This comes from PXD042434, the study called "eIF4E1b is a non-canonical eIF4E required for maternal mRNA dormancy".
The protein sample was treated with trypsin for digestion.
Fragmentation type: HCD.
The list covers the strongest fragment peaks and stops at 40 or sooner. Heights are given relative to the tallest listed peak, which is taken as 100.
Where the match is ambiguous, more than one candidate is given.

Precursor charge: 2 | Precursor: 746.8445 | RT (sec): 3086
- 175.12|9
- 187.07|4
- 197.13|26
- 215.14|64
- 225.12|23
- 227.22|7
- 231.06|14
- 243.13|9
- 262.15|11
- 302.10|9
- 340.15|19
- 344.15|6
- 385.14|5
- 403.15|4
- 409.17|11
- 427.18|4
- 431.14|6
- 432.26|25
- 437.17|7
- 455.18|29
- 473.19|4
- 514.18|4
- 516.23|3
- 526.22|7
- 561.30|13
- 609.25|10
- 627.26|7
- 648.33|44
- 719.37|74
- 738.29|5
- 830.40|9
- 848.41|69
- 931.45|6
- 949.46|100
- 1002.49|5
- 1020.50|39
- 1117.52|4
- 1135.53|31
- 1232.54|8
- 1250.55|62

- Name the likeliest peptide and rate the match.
  ELDDATEASEGLSR (secure)

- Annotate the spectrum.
  175.12 y(1) | 187.07 internal DA | 215.14 a(2) | 225.12 b(2)-H2O | 231.06 internal DD | 243.13 b(2) | 262.15 y(2) | 302.10 internal DDA | 340.15 b(3)-H2O | 344.15 internal LDD | 403.15 internal DDAT | 432.26 y(4) | 455.18 b(4)-H2O | 473.19 b(4) | 526.22 b(5)-H2O | 561.30 y(5) | 627.26 b(6)-H2O | 648.33 y(6) | 719.37 y(7) | 830.40 y(8)-H2O | 848.41 y(8) | 931.45 y(9)-H2O | 949.46 y(9) | 1002.49 y(10)-H2O | 1020.50 y(10) | 1117.52 y(11)-H2O | 1135.53 y(11) | 1232.54 y(12)-H2O | 1250.55 y(12)

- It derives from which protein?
  Myosin-10 isoform X1 (myh10, A0A8M3BA62), residues 1947 to 1960.

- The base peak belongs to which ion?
  The identity of the m/z 949.46 peak is y(9): the last 9 residues (TEASEGLSR), charge 1+.

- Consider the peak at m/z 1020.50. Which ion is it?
  mz=1020.50; ion=y(10); description=the last 10 residues (ATEASEGLSR), charge 1+

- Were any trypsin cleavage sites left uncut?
  The peptide contains none.